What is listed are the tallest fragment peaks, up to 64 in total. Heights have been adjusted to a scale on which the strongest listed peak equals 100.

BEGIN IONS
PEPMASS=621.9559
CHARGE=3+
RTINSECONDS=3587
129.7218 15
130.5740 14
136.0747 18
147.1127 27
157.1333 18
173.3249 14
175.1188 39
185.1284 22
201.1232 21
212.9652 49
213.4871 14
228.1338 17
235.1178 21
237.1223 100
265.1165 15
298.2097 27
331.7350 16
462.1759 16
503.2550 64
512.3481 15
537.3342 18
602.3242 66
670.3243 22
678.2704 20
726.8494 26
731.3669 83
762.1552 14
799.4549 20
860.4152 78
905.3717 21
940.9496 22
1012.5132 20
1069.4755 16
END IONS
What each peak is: 175.1188 [y1 +R] | 503.2550 [y4 +VND] | 602.3242 [y5 +V] | 731.3669 [y6 +E] | 860.4152 [y7 +E] | 462.1759 [b3 +WM[Oxidation]Q] | 905.3717 [b7]
Assignment: WM[Oxidation]QSELNVEEVVNDR [99%]
Matched intensity: 38%; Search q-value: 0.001; Measured neutral mass: 1862.846 Da; Order taken from the database: W1-Q3, S4-N7, V12-D14

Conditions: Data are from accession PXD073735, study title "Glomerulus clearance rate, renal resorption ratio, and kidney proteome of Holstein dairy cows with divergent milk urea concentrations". The material is from Bos taurus. Sample details: strain: German Holstein; material: kidney cortex and medulla; medium: total mixed ration, 15% crude protein. For digestion, trypsin was used. Instrument for these spectra: Q Exactive HF.